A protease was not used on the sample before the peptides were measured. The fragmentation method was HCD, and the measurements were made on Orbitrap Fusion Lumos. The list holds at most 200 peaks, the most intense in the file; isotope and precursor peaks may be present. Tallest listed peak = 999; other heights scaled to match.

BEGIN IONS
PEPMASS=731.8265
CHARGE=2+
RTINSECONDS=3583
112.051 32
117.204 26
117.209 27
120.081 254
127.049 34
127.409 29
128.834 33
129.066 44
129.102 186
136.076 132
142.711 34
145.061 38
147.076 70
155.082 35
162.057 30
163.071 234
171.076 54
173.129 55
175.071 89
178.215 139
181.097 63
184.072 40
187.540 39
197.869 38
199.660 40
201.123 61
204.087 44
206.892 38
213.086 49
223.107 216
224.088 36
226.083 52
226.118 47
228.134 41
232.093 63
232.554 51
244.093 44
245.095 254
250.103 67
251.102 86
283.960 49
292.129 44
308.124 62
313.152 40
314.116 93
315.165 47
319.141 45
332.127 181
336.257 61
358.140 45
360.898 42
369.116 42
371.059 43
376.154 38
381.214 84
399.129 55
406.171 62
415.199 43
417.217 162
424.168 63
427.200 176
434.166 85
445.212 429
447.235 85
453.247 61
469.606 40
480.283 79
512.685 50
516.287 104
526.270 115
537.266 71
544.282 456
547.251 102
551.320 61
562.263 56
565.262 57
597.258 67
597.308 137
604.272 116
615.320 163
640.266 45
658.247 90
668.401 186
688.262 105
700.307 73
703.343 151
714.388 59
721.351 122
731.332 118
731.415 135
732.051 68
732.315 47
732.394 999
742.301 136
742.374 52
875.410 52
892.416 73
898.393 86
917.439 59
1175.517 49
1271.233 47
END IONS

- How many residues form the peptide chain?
  Residue count: 17.

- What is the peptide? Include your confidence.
  SYGSGLGVGGGFSSSSG
Match confidence: 0.99

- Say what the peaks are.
  163.071 → y2 +SG
250.103 → y3 +S
424.168 → y5 +SS
742.301 → y9
898.393 → y11 +GV
251.102 → b2 +SY
308.124 → b3 +G
565.262 → b6 +SGL
721.351 → b8 +GV
892.416 → b11 +GGG
145.061 → y2-H2O
232.093 → y3-H2O
434.166 → b5-H2O
547.251 → b6-H2O
604.272 → b7-H2O
703.343 → b8-H2O
223.107 → a2
537.266 → a6
228.134 → int GLG
292.129 → int GFS
315.165 → int GSGL
319.141 → int GGGF
120.081 → imm(F)
136.076 → imm(Y)

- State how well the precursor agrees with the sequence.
  The error is +0.9 ppm relative to the theoretical m/z of 731.8259.